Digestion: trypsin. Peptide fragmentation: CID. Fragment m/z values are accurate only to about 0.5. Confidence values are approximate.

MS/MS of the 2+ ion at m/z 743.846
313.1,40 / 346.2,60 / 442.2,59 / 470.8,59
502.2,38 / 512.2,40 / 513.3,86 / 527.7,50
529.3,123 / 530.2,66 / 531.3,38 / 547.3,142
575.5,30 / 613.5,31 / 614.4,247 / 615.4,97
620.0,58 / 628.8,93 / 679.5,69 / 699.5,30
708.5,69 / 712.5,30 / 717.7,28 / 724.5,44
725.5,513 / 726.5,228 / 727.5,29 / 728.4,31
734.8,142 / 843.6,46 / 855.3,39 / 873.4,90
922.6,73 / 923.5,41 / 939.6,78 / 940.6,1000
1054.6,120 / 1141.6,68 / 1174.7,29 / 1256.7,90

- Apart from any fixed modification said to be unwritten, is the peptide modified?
  Yes, record a heavy SILAC label on R13.

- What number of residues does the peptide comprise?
  Its length is 13 residues.

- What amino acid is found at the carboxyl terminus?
  The residue is arginine (R).

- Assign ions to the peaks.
  313.1 = y2 | 346.2 = b3 | 442.2 = y3 | 470.8 = y8 2+ | 513.3 = y4 | 529.3 = b5-H2O | 547.3 = b5 | 614.4 = y5 | 615.4 = y5 iso1 | 628.8 = y11 2+ | 724.5 = y6-H2O | 725.5 = y6-NH3 | 726.5 = y6-NH3 iso1 | 728.4 = b7-NH3 | 734.8 = p-H2O 2+ | 843.6 = y7 | 855.3 = b8-H2O | 873.4 = b8 | 922.6 = y8-H2O | 940.6 = y8 | 1054.6 = y9 | 1141.6 = y10 | 1174.7 = b11 | 1256.7 = y11

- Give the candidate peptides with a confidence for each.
  MVDSNPTQTAEQR(+10.01)
Confidence: high, 99%

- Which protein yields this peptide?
  ATP synthase subunit delta (atpH, A6QIV0), residues 45 to 57.

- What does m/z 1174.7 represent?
  The ion b11 gives the peak at m/z 1174.7; it corresponds to the first 11 residues (MVDSNPTQTAE), charge 1+.

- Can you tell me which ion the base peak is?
  You are looking at y8 at m/z 940.6, which corresponds to the last 8 residues (PTQTAEQR), charge 1+.

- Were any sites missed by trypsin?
  None present.